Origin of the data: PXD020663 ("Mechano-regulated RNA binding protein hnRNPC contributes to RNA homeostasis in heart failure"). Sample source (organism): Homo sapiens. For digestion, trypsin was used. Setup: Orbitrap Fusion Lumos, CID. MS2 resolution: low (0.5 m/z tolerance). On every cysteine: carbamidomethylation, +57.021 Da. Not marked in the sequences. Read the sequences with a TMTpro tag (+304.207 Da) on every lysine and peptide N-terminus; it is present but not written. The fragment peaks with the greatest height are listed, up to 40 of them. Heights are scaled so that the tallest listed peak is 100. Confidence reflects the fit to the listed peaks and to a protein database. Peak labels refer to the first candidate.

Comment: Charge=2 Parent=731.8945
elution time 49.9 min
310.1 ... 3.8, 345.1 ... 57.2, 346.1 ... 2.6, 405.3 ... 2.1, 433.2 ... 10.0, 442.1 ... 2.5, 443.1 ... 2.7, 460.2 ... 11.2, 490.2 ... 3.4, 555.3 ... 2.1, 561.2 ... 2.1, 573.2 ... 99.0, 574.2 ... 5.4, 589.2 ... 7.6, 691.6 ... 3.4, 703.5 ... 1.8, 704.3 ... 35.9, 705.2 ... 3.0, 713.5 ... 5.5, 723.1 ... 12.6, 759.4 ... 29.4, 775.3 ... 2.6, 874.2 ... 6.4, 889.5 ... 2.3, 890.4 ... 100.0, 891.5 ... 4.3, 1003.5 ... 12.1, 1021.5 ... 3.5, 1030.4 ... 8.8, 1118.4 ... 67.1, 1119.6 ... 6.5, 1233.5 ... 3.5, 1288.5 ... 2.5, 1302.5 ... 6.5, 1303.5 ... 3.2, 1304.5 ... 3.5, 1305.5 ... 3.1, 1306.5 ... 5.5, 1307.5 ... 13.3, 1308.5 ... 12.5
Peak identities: 890.4 b6, 573.2 y5, 1118.4 b8, 345.1 y3, 704.3 b4, 759.4 y7, 723.1 p-H2O++, 1003.5 b7, 460.2 y4, 433.2 b1, 1030.4 y10, 589.2 b3, 1119.6 b8 iso1, 874.2 y8, 574.2 y5 iso1, 891.5 b6 iso1, 490.2 b2, 705.2 b4 iso1, 443.1 y4-NH3, 775.3 b5, 1288.5 b10, 442.1 y4-H2O, 561.2 a3, 555.3 y5-H2O
Potential peptides:
* QGVDADIN(+0.98)GLR (prob. 0.90)
Elemental formula: C55[13C]7H104N16[15N]2O22
Precursor mass error: -0.2 ppm
Matched intensity: 87%
Backbone bonds with an ion: 9 of 10
Species: Homo sapiens